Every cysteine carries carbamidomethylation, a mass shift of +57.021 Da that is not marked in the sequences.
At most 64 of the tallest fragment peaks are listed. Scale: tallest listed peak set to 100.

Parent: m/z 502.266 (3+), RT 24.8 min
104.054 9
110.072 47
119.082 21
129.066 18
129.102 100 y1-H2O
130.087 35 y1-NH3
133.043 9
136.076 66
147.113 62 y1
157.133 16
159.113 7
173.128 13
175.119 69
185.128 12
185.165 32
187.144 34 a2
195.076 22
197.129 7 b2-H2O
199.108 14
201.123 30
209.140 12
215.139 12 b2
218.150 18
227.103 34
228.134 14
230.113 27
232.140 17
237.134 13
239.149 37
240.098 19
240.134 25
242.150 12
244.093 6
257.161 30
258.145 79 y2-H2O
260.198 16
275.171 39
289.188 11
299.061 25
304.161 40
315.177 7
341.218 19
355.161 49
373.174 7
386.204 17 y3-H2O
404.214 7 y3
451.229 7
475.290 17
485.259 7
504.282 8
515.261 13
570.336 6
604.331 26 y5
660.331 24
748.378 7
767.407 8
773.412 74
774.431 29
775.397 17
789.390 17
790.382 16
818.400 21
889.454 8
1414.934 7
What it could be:
  TIKEDSNLSLQEK (prob. 75%)
  TIKEDSNLSLEQK (prob. 15%)
Observed mass: 1503.776 Da

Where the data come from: Organism(s): Ovis aries. Sample details: material: primary lymphatic muscle cells (cultured); medium: DMEM high glucose with 10% fetal bovine serum; pooling: cells pooled from three sheep by leg of origin. Protein digestion was performed with trypsin. Tandem mass spectra were obtained on Q Exactive.